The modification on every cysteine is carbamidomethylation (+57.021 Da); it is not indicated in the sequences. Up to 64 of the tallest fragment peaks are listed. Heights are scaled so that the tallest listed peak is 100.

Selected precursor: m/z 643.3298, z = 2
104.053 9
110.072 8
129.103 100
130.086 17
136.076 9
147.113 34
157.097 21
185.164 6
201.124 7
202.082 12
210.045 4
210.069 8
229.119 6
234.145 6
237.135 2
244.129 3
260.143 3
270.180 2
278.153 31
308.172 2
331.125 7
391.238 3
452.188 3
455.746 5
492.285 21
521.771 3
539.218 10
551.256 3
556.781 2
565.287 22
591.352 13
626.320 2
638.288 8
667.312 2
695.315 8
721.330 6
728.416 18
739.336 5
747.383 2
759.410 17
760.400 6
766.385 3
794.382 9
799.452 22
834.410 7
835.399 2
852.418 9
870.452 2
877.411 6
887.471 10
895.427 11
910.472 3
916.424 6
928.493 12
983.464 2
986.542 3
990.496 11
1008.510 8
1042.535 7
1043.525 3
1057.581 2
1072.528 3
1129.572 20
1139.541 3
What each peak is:
y1: 147.113
y2: 278.153
y3: 391.238
y4: 492.285
y5: 591.352
y6: 728.416
y7: 799.452
y8: 928.493
y9: 1042.535
y9(2+): 521.771
y10: 1129.572
y10(2+): 565.287
b2: 157.097
b3: 244.129
b7: 695.315
b8: 794.382
b9: 895.427
b10: 1008.510
y1-NH3: 130.086
y2-H2O: 260.143
y8-H2O(2+): 455.746
b9-H2O: 877.411
b10-H2O: 990.496
a2: 129.103
a7: 667.312
a8: 766.385
internal VT: 201.124
internal SN: 202.082
internal HV: 237.135
internal AHV: 308.172
internal SNE: 331.125
internal NEAH: 452.188
imm M: 104.053
imm H: 110.072
Match: GVSNEAHVTIMK (confidence 0.99)
Molecular formula: C54H92N16O18S | Calculated mass: 1284.6496 Da | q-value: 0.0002 | Species: Clostridioides difficile | Measured neutral mass: 1284.645 Da | Order not fixed by the main ion series: G1-V2

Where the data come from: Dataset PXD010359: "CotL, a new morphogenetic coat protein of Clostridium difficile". Species: Clostridioides difficile 630. The study characterises CotL, a spore coat protein of Clostridioides difficile needed for assembly of the spore coat and exosporium. Shotgun proteomics of purified spores was used to identify spore proteins. Only one run, from strain 630 spores, is deposited here. Sample details: strain: 630; material: spores; extract: total spore proteins, urea 8 M. Digested with trypsin. Data were collected with HCD fragmentation on Q Exactive HF.